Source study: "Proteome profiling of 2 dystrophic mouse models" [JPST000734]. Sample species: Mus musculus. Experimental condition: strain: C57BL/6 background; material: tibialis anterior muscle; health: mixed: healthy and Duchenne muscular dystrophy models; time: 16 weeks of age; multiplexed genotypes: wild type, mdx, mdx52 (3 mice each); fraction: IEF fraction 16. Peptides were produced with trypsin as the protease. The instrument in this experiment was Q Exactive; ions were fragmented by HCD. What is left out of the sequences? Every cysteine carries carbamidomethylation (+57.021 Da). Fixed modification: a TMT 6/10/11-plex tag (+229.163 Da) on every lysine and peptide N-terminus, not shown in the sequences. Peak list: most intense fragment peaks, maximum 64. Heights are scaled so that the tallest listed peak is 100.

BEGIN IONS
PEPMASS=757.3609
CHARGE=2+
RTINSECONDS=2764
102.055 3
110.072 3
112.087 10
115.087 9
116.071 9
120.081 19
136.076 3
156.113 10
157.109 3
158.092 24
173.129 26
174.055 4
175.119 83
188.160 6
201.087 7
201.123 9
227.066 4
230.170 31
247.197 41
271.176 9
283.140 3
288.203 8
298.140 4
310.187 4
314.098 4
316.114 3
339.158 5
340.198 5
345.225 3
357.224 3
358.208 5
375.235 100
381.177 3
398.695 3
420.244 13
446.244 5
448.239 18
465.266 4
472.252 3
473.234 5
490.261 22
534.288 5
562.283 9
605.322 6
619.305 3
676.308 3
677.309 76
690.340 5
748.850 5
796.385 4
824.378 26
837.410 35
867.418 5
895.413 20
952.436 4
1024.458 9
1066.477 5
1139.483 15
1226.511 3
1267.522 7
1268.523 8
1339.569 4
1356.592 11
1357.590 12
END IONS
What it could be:
1. W(+31.99)NDFAEDSLR	probable, 90%
Modified residues: dioxidation on W1
Calculated mass: 1512.7048 Da
Share of listed intensity explained: 78%
Bonds covered: 9 of 9
Neutral mass: 1512.707 Da
Order not fixed by the main ion series: none
What each peak is:
| m/z | ion |
|---|---|
| 175.119 | y1 |
| 288.203 | y2 |
| 375.235 | y3 |
| 490.261 | y4 |
| 619.305 | y5 |
| 690.340 | y6 |
| 837.410 | y7 |
| 952.436 | y8 |
| 1066.477 | y9 |
| 448.239 | b1 |
| 562.283 | b2 |
| 677.309 | b3 |
| 824.378 | b4 |
| 895.413 | b5 |
| 1024.458 | b6 |
| 1139.483 | b7 |
| 1226.511 | b8 |
| 157.109 | y1-H2O |
| 158.092 | y1-NH3 |
| 271.176 | y2-NH3 |
| 357.224 | y3-H2O |
| 358.208 | y3-NH3 |
| 472.252 | y4-H2O |
| 473.234 | y4-NH3 |
| 420.244 | a1 |
| 534.288 | a2 |
| 796.385 | a4 |
| 867.418 | a5 |
| 748.850 | precursor-NH3 2+ |
| 173.129 | int(SL-CO) |
| 201.087 | int(AE) |
| 201.123 | int(SL) |
| 316.114 | int(AED) |
| 102.055 | imm(E) |
| 112.087 | imm(R-NH3) |
| 120.081 | imm(F) |
| 230.170 | cleaved tag |